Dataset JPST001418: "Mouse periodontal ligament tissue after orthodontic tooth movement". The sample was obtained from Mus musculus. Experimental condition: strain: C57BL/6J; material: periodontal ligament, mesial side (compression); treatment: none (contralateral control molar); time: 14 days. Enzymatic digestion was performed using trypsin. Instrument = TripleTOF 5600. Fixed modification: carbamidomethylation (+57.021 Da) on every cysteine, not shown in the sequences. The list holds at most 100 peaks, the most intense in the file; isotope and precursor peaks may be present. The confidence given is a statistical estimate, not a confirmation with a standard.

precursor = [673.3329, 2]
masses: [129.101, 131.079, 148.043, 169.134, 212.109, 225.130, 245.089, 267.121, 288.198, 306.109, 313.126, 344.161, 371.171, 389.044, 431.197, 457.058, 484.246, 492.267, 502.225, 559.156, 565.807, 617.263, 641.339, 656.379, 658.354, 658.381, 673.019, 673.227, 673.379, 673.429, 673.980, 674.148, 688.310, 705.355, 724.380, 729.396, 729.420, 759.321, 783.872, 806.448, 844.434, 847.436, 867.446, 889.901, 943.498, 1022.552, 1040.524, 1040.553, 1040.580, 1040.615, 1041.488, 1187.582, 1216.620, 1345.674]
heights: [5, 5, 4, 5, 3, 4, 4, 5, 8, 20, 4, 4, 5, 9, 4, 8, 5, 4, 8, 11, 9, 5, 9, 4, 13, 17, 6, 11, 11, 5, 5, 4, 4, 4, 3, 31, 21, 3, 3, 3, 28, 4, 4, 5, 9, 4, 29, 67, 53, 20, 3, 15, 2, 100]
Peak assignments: a2 = 131.079, y2 = 288.198, b3 = 306.109, int(M[Oxidation]PV) = 344.161, int(PLC) = 371.171, y3-NH3 = 431.197, b5 = 502.225, b6 = 617.263, y5-NH3 = 641.339, y5 = 658.381, b7 = 688.310, y6 = 729.396, y7 = 844.434, y8 = 943.498, y9-H2O = 1022.552, y9 = 1040.553, y10 = 1187.582
Matches:
1. SAM[Oxidation]PVDAPLCLR [99%]
Chemical formula: C56H96N16O18S2
Calculated monoisotopic mass: 1344.6530 Da
Error: -1.3 ppm
Backbone bonds with an ion: 7 of 11
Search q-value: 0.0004
Protein match: Fibromodulin (Fmod, P50608)
Residues: 358-369
Protein's organism: Mus musculus
Precursor neutral mass: 1344.651 Da